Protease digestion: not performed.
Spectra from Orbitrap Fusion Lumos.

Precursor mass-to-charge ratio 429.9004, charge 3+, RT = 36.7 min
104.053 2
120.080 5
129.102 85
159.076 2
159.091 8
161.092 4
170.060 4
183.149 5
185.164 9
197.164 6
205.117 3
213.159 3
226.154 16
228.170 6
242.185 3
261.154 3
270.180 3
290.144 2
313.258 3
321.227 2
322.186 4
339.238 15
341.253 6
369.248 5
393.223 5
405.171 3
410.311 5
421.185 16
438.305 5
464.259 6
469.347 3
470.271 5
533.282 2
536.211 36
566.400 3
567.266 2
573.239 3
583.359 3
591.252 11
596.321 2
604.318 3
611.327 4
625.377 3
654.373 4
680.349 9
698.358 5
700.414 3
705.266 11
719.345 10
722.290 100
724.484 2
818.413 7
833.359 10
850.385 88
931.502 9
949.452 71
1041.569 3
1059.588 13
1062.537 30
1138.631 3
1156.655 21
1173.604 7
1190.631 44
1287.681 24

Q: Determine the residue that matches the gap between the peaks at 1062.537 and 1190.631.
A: The gap amounts to 128.094; the matching residue is lysine (K) at residue mass 128.095.

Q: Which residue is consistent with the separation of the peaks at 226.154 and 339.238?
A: The residue mass of leucine or isoleucine (L/I) is 113.084, which matches the gap of 113.084.

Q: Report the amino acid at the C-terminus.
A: Residue: methionine (M).

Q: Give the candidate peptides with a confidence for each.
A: PKIVKWDRDM
Probability: 0.99

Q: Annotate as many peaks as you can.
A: 421.185 [y3]; 536.211 [y4]; 722.290 [y5]; 850.385 [y6]; 949.452 [y7]; 1062.537 [y8]; 1190.631 [y9]; 226.154 [b2]; 339.238 [b3]; 438.305 [b4]; 566.400 [b5]; 1138.631 [b9]; 705.266 [y5-NH3]; 833.359 [y6-NH3]; 1173.604 [y9-NH3]; 321.227 [b3-H2O]; 410.311 [a4]; 1287.681 [parent]; 185.164 [int IV-CO]; 213.159 [int IV]; 228.170 [int VK]; 242.185 [int KI]; 341.253 [int KIV]; 469.347 [int KIVK]; 573.239 [int WDRD]; 104.053 [Imm-M]; 159.091 [Imm-W]

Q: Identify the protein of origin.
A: Beta-2-microglobulin (B2M, P61769, Homo sapiens), residues 110 to 119.

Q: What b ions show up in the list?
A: b2, b3, b4, b5 and b9.

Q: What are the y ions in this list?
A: y3, y4, y5, y6, y7, y8 and y9.